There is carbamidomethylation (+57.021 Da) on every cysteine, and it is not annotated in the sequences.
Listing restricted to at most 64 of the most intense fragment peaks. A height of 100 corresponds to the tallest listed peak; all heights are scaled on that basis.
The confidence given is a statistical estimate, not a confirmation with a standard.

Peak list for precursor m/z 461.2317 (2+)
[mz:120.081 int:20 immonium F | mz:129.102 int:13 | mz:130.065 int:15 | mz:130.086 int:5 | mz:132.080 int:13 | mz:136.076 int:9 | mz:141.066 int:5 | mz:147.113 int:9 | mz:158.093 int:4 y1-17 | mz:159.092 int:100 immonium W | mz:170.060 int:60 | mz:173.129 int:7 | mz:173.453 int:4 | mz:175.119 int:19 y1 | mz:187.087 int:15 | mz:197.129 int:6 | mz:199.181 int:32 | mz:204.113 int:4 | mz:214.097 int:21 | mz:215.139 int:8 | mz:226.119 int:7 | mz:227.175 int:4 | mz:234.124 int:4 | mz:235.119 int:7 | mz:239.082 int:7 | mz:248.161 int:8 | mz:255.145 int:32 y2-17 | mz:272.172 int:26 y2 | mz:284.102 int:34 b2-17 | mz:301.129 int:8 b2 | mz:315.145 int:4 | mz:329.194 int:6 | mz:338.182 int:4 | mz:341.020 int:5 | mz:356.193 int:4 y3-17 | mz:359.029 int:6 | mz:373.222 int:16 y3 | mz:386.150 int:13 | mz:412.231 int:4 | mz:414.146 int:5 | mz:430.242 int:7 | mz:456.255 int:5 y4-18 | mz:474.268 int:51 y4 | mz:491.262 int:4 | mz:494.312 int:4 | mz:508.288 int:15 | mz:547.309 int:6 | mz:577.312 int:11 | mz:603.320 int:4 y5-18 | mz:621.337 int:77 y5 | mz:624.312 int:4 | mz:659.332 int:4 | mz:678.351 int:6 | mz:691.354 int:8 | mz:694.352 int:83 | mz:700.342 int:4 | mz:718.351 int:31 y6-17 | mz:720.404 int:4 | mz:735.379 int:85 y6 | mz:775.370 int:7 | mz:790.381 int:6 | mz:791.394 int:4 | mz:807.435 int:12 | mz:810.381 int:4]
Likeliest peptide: WNFTTPR, 0.99
PTMs: none
Formula: C43H60N12O11
Precursor error: -1.7 ppm
Share of listed intensity explained: 51%
Bond coverage: 6 of 6
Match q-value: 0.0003
Organism: Homo sapiens

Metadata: Species of origin: Homo sapiens. Experimental condition: strain: HEK293T; material: cells; genotype: 3x-FLAG empty vector; treatment: anti-FLAG pull-down; extract: anti-FLAG immunoprecipitation. Proteolysis was carried out with trypsin. Setup: Orbitrap Fusion, HCD.